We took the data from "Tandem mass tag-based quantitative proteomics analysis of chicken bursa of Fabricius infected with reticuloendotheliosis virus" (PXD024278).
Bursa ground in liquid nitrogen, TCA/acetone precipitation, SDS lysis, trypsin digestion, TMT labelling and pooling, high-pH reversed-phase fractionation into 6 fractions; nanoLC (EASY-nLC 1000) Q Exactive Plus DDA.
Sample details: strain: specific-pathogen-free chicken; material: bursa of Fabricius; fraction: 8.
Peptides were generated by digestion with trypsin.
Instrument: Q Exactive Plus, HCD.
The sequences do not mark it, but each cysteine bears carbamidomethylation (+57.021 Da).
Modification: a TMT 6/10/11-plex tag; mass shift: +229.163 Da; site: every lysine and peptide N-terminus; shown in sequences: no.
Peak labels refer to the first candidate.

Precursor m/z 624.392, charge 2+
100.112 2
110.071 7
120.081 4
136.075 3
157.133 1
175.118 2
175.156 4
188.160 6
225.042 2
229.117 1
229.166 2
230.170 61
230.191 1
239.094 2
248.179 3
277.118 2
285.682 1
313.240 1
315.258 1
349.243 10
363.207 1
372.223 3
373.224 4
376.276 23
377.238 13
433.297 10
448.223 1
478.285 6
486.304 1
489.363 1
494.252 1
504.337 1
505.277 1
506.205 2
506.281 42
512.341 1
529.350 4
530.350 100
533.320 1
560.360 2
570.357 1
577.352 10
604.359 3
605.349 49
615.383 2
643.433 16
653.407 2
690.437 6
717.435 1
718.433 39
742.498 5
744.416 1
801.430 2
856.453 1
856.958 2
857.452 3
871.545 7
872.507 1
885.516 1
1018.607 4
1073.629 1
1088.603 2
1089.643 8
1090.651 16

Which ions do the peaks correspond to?
376.276 -> y1+ +K, 433.297 -> y2+ +G, 530.350 -> y3+ +P, 643.433 -> y4+ +I, 742.498 -> y5+ +V, 871.545 -> y6+ +E, 377.238 -> b1+ +F, 506.281 -> b2+ +E, 605.349 -> b3+ +V, 718.433 -> b4+ +I, 872.507 -> b6+ +PG, 512.341 -> y3-H2O+, 349.243 -> a1+, 478.285 -> a2+, 577.352 -> a3+, 690.437 -> a4+, 615.383 -> p-H2O++, 229.117 -> int EV, 120.081 -> immonium F, 230.170 -> tag ion

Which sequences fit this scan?
FEVIPGK
Match probability: 99%

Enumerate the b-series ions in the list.
b1, b2, b3, b4 and b6.

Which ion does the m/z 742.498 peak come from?
mz=742.498; ion=y5+; description=the last 5 residues (VIPGK), charge 1+

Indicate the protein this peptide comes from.
Microprocessor complex subunit DGCR8 (DGCR8, A0A1D5PPX8), residues 643 to 649.